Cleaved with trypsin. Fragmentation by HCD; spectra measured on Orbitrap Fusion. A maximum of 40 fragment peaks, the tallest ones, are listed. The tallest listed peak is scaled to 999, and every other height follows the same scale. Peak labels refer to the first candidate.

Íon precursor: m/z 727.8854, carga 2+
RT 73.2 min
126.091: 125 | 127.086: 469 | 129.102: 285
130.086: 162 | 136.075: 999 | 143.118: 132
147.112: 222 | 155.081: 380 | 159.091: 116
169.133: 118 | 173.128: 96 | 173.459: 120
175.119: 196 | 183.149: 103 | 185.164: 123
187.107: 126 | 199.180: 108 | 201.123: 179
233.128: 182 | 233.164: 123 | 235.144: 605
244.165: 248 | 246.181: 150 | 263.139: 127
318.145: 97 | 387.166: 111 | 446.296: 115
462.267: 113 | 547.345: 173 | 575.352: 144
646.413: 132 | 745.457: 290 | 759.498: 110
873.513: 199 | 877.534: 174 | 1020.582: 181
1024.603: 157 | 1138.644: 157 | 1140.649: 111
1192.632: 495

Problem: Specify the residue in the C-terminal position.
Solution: Residue: arginine (R).

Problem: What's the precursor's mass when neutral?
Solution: 1453.756 Da, from (m/z − 1.00728) × 2.

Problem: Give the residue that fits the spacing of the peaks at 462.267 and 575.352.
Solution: The gap comes to 113.085. The residue that fits is leucine or isoleucine (L/I), residue mass 113.084.

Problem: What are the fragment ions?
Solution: 175.119 is y1, 462.267 is y4, 575.352 is y5, 745.457 is y7, 873.513 is y8, 1020.582 is y9, 1192.632 is y11, 263.139 is b2, 235.144 is a2, 173.128 is int LS-CO, 201.123 is int LS, 136.075 is imm(Y)

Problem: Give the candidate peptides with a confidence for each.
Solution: YVGDFQGLLSSIR (confidence 99%)

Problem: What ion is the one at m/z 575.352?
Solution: m/z 575.352 represents y5, namely the last 5 residues (LSSIR), charge 1+.